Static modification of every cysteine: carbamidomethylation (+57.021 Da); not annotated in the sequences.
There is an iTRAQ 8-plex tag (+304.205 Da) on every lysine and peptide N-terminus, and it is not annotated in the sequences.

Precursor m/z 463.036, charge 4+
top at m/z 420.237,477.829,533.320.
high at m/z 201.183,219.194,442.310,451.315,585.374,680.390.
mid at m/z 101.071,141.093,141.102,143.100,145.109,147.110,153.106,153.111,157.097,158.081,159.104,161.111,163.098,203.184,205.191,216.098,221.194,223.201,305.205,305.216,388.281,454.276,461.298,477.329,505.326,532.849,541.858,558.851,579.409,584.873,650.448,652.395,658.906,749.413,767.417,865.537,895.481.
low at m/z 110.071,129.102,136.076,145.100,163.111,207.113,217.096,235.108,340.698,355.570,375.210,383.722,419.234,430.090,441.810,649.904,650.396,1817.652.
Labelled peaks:
* 451.315 = y(1)
* 442.310 = y(2) 2+
* 477.829 = y(3) 2+
* 541.858 = y(4) 2+
* 585.374 = y(5) 2+
* 658.906 = y(6) 2+
* 420.237 = b(1)
* 533.320 = b(2)
* 680.390 = b(3)
* 767.417 = b(4)
* 895.481 = b(5)
* 649.904 = y(6)-H2O 2+
* 650.396 = y(6)-NH3 2+
* 749.413 = b(4)-H2O
* 505.326 = a(2)
* 652.395 = a(3)
* 207.113 = internal FS-CO
* 216.098 = internal SQ
* 217.096 = internal FS-H2O
* 235.108 = internal FS
* 101.071 = Imm-Q
* 305.216 = tag ion
Sequence: DIFSQAKK (confidence 99%)
Modifications: only the fixed ones
Monoisotopic mass: 1848.1237 Da
Explained intensity: 65%
Bonds covered: 7 of 7
Residues whose order the peaks leave open: none

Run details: The sample was taken from Phaeodactylum tricornutum. Experimental condition: material: cells; fraction: fraction 2. Data were collected on LTQ Orbitrap Velos.